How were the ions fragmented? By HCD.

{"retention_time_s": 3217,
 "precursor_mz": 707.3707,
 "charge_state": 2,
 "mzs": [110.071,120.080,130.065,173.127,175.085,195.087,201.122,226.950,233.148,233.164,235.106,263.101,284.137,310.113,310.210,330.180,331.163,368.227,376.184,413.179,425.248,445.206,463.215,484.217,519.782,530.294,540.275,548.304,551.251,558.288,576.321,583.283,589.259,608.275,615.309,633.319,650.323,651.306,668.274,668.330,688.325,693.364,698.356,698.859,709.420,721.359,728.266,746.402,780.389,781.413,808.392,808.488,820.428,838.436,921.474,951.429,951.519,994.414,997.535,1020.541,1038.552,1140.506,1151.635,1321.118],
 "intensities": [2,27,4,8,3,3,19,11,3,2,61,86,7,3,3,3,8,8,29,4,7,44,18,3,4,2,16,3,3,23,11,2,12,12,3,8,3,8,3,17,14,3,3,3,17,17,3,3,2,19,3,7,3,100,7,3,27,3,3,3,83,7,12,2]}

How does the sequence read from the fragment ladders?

With m/z 707.3707 and charge 2+, the precursor has a neutral mass of 1412.727 Da.

y ladder (C-terminus first), start = water + proton (19.018):
y(n) 368.227: +349.209 = a gap that this step does not resolve
y(n) 425.248: +57.021 = G
y(n) 540.275: +115.027 = D
y(n) 668.330: +128.055 = Q
y(n) 781.413: +113.083 = L/I
y(n) 838.436: +57.023 = G
y(n) 951.519: +113.083 = L/I
y(n) 1038.552: +87.033 = S
y(n) 1151.635: +113.083 = L/I
Beyond the last y ion, up to the whole peptide (MH+): 262.10 = a gap, perhaps D + F, or M + M

Take a proton (1.007) as the start and read the b series from the N-terminus:
b2 263.101: +262.094 = a gap, perhaps D + F, or M + M
b3 376.184: +113.083 = L/I
b4 463.215: +87.031 = S
b6 633.319: +170.104 = a gap, perhaps A + V, or G + L/I
b7 746.402: +113.083 = L/I

What the steps support is <gap 262.094>LSLGLQDG<gap 349.209>; they leave the rest open. I and L are not distinguished.

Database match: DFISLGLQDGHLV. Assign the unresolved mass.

262.094: DF, 262.095 by calculation
349.209: HLV, 349.211 by calculation
The peptide's calculated mass is 1412.730 Da.

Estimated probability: 99%
Explained peaks: 368.227: y3+ | 425.248: y4+ | 540.275: y5+ | 668.330: y6+ | 781.413: y7+ | 838.436: y8+ | 951.519: y9+ | 1038.552: y10+ | 519.782: y10++ | 1151.635: y11+ | 576.321: y11++ | 263.101: b2+ | 376.184: b3+ | 463.215: b4+ | 633.319: b6+ | 746.402: b7+ | 650.323: y6-H2O+ | 651.306: y6-NH3+ | 820.428: y8-H2O+ | 1020.541: y10-H2O+ | 445.206: b4-H2O+ | 558.288: b5-H2O+ | 615.309: b6-H2O+ | 583.283: b11-H2O++ | 235.106: a2+ | 698.356: prec-H2O++ | 698.859: prec-NH3++ | 173.127: internal IS-CO | 195.087: internal GH | 201.122: internal IS | 310.113: internal DGH | 110.071: imm. H | 120.080: imm. F